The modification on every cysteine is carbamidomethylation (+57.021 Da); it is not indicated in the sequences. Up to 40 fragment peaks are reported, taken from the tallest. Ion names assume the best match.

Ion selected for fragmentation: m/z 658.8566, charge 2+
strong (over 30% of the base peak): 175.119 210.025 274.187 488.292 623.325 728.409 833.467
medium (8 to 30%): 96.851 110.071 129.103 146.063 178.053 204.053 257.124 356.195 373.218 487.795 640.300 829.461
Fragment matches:
imm H: 110.071
a2: 129.103
y1: 175.119
int(QQ): 257.124
y2: 274.187
b4: 356.195
y5: 623.325
y7: 833.467
Ranking: {"VGAQQPIPHDVR": "45%", "VGAQQPLPHDVR": "45%"}
Neutral mass: 1315.699 Da

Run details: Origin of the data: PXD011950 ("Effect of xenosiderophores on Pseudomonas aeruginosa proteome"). Sample origin: Pseudomonas aeruginosa PAO1. Recorded for this sample: strain: PAO1; material: cell lysate; medium: iron-starvation medium. Peptides were produced with trypsin as the protease. For these measurements the instrument was Q Exactive.